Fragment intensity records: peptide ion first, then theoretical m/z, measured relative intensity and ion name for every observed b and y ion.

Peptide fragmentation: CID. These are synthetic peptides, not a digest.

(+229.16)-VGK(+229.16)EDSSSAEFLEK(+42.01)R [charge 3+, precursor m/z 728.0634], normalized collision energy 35
329.2386	5.0 = b1
345.2245	31.0 = y2
372.2626	2.0 = b3++
386.2601	1.0 = b2
436.7839	16.0 = b4++
474.2671	3.0 = y3
494.2974	100.0 = b5++
537.8134	5.0 = b6++
581.3294	5.0 = b7++
587.3511	3.0 = y4
624.8455	14.0 = b8++
660.3640	20.0 = b9++
720.3361	1.0 = y12++
734.4196	8.0 = y5
798.4195	27.0 = b11++
854.9615	24.0 = b12++
863.4622	5.0 = y6
919.4828	67.0 = b13++
927.4758	32.0 = y14++
934.4993	7.0 = y7
987.5875	1.0 = b5
1004.5356	25.0 = b14++
1021.5313	4.0 = y8
1108.5634	2.0 = y9
1195.5953	33.0 = y10
1310.6223	1.0 = y11
1439.6649	1.0 = y12

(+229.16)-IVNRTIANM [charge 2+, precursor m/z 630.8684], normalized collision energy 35
264.1013	6.2 = y2
335.1384	1.2 = y3
343.2543	36.3 = b1
353.1892	3.8 = y6++
356.7370	13.7 = b4++
407.2608	6.2 = b5++
410.2107	3.8 = y7++
442.3227	35.0 = b2
448.2224	1.2 = y4
459.7449	12.5 = y8++
463.8029	21.3 = b6++
499.3214	28.8 = b7++
549.2701	6.2 = y5
556.3656	100.0 = b3
705.3712	6.2 = y6
712.4667	6.2 = b4
813.5144	5.0 = b5
819.4141	17.5 = y7
918.4825	63.8 = y8
926.5984	7.5 = b6
997.6356	10.0 = b7
1111.6785	3.8 = b8

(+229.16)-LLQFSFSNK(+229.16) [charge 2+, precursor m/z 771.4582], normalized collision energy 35
343.2543	75.2 = b1
376.2757	30.9 = y1
456.3383	70.1 = b2
490.3187	21.7 = y2
577.3507	51.6 = y3
584.3969	86.6 = b3
600.3347	2.1 = y8++
724.4191	45.4 = y4
731.4653	60.8 = b4
811.4511	83.5 = y5
818.4974	34.0 = b5
958.5195	100.0 = y6
965.5658	14.4 = b6
1052.5978	15.5 = b7
1086.5781	79.4 = y7
1166.6407	14.4 = b8
1199.6622	71.1 = y8

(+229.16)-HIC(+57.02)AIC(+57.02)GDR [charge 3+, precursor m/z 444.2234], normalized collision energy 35
175.1190	9.0 = y1
184.1182	1.0 = b1++
240.6602	5.0 = b2++
290.1459	2.0 = y2
310.6447	63.0 = y5++
320.6756	71.0 = b3++
346.1632	2.0 = y6++
347.1674	26.0 = y3
356.1941	99.0 = b4++
367.2291	49.0 = b1
412.7361	15.0 = b5++
426.1786	17.0 = y7++
480.3132	34.0 = b2
482.7206	13.0 = y8++
492.7515	9.0 = b6++
507.1980	100.0 = y4
578.7757	14.0 = b8++
620.2820	39.0 = y5
640.3438	7.0 = b3
691.3192	40.0 = y6
711.3809	26.0 = b4
824.4650	9.0 = b5
851.3499	8.0 = y7

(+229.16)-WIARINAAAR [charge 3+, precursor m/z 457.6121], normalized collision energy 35
159.1002	1.0 = y3++
175.1190	17.0 = y1
246.1561	3.0 = y2
251.6402	5.0 = y5++
308.1823	1.0 = y6++
317.1932	10.0 = y3
378.7395	33.0 = b4++
386.2328	2.0 = y7++
388.2303	16.0 = y4
416.2495	9.0 = b1
421.7514	8.0 = y8++
435.2816	2.0 = b5++
478.2934	18.0 = y9++
492.3030	8.0 = b6++
502.2732	27.0 = y5
527.8216	11.0 = b7++
529.3336	24.0 = b2
563.3401	81.0 = b8++
598.8587	100.0 = b9++
600.3707	49.0 = b3
615.3573	27.0 = y6

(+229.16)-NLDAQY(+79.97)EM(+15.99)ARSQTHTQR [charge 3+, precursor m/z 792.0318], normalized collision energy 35
541.2841	1.0 = y4
542.7839	1.0 = y9++
572.3242	8.0 = b3
616.3016	2.0 = y10++
642.3318	1.0 = y5
643.3613	1.0 = b4
680.8229	1.0 = y11++
759.3365	20.0 = b10++
771.4199	100.0 = b5
857.4224	2.0 = y7
901.8856	7.0 = y14++
959.3991	1.0 = y15++
1100.4882	1.0 = b16++

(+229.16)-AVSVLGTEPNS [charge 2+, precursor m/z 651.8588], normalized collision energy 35
220.0928	1.0 = y2
317.1456	48.0 = y3
400.2757	1.0 = b2
446.1881	10.0 = y4
547.2358	2.0 = y5
586.3762	11.0 = b4
604.2573	10.0 = y6
699.4603	11.0 = b5
717.3414	10.0 = y7
756.4817	5.0 = b6
816.4098	2.0 = y8
857.5294	16.0 = b7
903.4418	1.0 = y9
986.5720	100.0 = b8

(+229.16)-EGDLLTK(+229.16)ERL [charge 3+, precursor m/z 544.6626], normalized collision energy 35
288.2030	11.0 = y2
359.2128	3.0 = b1
416.2343	2.0 = b2
417.2456	1.0 = y3
438.2792	4.0 = y5++
494.8213	51.0 = y6++
531.2612	88.0 = b3
551.3633	100.0 = y7++
608.8768	14.0 = y8++
637.3875	11.0 = y9++
644.3453	20.0 = b4
672.8924	32.0 = b8++
757.4293	6.0 = b5
858.4770	5.0 = b6
875.5512	2.0 = y5

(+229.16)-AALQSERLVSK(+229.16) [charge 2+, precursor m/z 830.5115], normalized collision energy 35
301.2073	36.8 = b1
372.2444	73.7 = b2
376.2757	86.9 = y1
416.2843	2.6 = y5++
463.3078	100.0 = y2
480.8056	2.6 = y6++
485.3285	55.3 = b3
493.2850	5.3 = b7++
549.8271	15.8 = b8++
562.3762	42.1 = y3
588.3509	5.3 = y8++
599.3613	21.1 = b9++
613.3871	73.7 = b4
642.8773	42.1 = b10++
644.8929	15.8 = y9++
675.4603	60.5 = y4
680.4115	29.0 = y10++
700.4191	44.7 = b5
960.6039	23.7 = y6
985.5628	47.4 = b7
1047.6360	60.5 = y7
1098.6469	26.3 = b8
1175.6946	57.9 = y8
1197.7153	63.1 = b9
1284.7473	55.3 = b10
1288.7786	42.1 = y9
1359.8157	47.4 = y10

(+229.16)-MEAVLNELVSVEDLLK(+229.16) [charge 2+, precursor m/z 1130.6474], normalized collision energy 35
361.2107	5.8 = b1
376.2757	48.1 = y1
489.3598	30.8 = y2
490.2533	38.5 = b2
561.2904	40.4 = b3
602.4438	42.3 = y3
660.3588	59.6 = b4
687.4081	9.6 = y10++
717.4708	21.2 = y4
773.4429	42.3 = b5
846.5134	44.2 = y5
850.5058	3.8 = y13++
887.4858	23.1 = b6
945.5818	15.4 = y6
1016.5284	100.0 = b7
1032.6139	86.5 = y7
1228.6809	75.0 = b9
1244.7664	36.5 = y9
1315.7129	13.5 = b10
1373.8090	26.9 = y10
1414.7814	3.8 = b11
1487.8518	67.3 = y11
1543.8239	21.2 = b12
1600.9359	44.2 = y12
1658.8508	34.6 = b13
1700.0043	9.6 = y13
1771.0414	21.2 = y14
1771.9349	19.2 = b14
1885.0190	17.3 = b15
1900.0840	11.5 = y15

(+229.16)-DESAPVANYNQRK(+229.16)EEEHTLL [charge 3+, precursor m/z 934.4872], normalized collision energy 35
345.1971	45.7 = b1
346.2336	5.7 = y3
474.2397	40.0 = b2
483.2926	14.3 = y4
561.2718	34.3 = b3
612.3351	5.7 = y5
614.3428	11.4 = y8++
632.3089	65.7 = b4
692.3933	2.9 = y9++
729.3616	8.6 = b5
741.3777	8.6 = y6
756.4226	8.6 = y10++
787.8917	14.3 = b12++
813.4441	48.6 = y11++
828.4301	28.6 = b6
870.4203	37.1 = y7
894.9757	14.3 = y12++
899.4672	28.6 = b7
951.9972	5.7 = y13++
966.5206	11.4 = b13++
987.5157	22.9 = y14++
1013.5101	22.9 = b8
1031.0419	71.4 = b14++
1085.5763	88.6 = y16++
1095.5632	100.0 = b15++
1121.0948	14.3 = y17++
1160.0845	62.9 = b16++
1164.6110	77.1 = y18++
1176.5735	8.6 = b9
1227.6782	11.4 = y8
1228.6140	51.4 = b17++
1279.1378	11.4 = b18++
1290.6163	11.4 = b10
1383.7793	2.9 = y9
1418.6749	2.9 = b11
1574.7760	2.9 = b12
1625.8809	2.9 = y11